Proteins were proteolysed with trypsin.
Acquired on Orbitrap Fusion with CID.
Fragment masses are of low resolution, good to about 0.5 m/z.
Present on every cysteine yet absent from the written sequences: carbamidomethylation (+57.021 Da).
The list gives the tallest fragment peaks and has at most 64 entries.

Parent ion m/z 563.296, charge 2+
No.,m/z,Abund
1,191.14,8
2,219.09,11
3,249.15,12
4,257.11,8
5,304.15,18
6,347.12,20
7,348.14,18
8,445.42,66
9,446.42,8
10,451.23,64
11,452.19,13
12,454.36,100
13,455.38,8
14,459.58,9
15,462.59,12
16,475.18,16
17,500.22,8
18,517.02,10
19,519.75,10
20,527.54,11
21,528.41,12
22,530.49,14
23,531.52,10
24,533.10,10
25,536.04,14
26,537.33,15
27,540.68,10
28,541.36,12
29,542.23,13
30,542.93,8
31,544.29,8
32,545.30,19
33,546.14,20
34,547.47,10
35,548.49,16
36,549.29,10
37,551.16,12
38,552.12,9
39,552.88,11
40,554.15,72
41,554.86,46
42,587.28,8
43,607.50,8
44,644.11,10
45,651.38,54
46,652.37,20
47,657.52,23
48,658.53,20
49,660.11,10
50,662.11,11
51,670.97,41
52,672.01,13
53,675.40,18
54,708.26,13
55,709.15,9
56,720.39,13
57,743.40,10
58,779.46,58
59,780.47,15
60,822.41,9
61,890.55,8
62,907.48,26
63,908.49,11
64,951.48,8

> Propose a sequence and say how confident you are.
AFQQSLFER (firm, 99%)

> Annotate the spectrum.
- 191.14: a2
- 219.09: b2
- 304.15: y2
- 347.12: b3
- 445.42: y7-H2O²⁺
- 451.23: y3
- 452.19: y3 13C
- 454.36: y7²⁺
- 475.18: b4
- 544.29: b5-H2O
- 554.15: precursor-H2O²⁺
- 651.38: y5
- 652.37: y5 13C
- 675.40: b6
- 779.46: y6
- 780.47: y6 13C
- 822.41: b7
- 890.55: y7-NH3
- 907.48: y7
- 908.49: y7 13C
- 951.48: b8

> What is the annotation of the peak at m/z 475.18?
m/z 475.18 is identified as b4, representing the first 4 residues (AFQQ), charge 1+.

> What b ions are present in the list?
b2, b3, b4, b6, b7 and b8.

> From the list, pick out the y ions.
y2, y3, y5, y6 and y7.

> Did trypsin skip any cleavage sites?
The peptide contains none.